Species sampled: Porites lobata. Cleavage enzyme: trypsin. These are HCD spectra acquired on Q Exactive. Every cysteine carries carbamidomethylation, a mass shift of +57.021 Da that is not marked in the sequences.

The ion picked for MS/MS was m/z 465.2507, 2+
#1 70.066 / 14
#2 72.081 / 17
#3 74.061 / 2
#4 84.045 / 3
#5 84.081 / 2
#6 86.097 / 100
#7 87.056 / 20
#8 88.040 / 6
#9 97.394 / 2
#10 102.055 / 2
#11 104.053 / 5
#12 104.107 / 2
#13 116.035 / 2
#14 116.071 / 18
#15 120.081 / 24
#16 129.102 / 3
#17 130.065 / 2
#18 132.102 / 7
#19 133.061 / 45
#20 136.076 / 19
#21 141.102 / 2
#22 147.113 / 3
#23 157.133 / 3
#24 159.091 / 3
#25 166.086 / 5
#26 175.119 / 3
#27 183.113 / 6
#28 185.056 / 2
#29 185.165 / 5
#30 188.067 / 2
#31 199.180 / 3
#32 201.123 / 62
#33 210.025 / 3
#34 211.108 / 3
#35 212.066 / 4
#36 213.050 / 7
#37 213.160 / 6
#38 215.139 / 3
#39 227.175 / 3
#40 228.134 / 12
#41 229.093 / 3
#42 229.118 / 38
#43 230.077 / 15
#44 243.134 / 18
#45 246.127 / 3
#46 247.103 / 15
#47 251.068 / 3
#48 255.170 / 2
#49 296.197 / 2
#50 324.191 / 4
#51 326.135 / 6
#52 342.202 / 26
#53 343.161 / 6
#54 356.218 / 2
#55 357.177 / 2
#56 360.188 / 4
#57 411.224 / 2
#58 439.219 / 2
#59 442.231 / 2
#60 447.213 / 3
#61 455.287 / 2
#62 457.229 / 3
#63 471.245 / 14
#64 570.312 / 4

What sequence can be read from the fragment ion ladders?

A precursor at m/z 465.2507 with charge 2+ means a neutral mass of 928.487 Da.

y ions, from the C-terminus, starting at water plus a proton (19.018):
y1 133.061: +114.043 = N
y2 247.103: +114.042 = N
y3 360.188: +113.085 = L/I
Whole peptide (MH+) minus the last y ion: 569.31 = an unresolved gap

b ions: N-terminus first, starting mass one proton (1.007):
b2 229.118: +228.111 = tentatively D + L/I, or E + V, or M + P, order unknown
b3 342.202: +113.084 = L/I
b4 471.245: +129.043 = E
b5 570.312: +99.067 = V
How far from the last b ion to MH+ minus water? 341.17 = an unresolved gap

Result: (228.111 Da)LEVLNN, incomplete where a mass is shown. I and L are not distinguished.

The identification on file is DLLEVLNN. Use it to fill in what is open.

- DL: calculated 228.111, observed 228.111
The peptide's calculated mass is 928.487 Da.

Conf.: 99%
Identified fragments:
| m/z | ion |
|---|---|
| 133.061 | y1 |
| 247.103 | y2 |
| 360.188 | y3 |
| 229.118 | b2 |
| 342.202 | b3 |
| 471.245 | b4 |
| 570.312 | b5 |
| 116.035 | y1-NH3 |
| 229.093 | y2-H2O |
| 230.077 | y2-NH3 |
| 343.161 | y3-NH3 |
| 442.231 | y4-NH3 |
| 211.108 | b2-H2O |
| 324.191 | b3-H2O |
| 88.040 | a1 |
| 201.123 | a2 |
| 185.165 | VL-CO internal |
| 199.180 | LL-CO internal |
| 213.160 | VL internal |
| 215.139 | LE-CO internal |
| 227.175 | LL internal |
| 228.134 | LN internal |
| 243.134 | LE internal |
| 356.218 | LLE internal |
| 455.287 | LLEV internal |
| 72.081 | V immonium |
| 84.045 | E-H2O immonium |
| 86.097 | L/I immonium |
| 87.056 | N immonium |
| 102.055 | E immonium |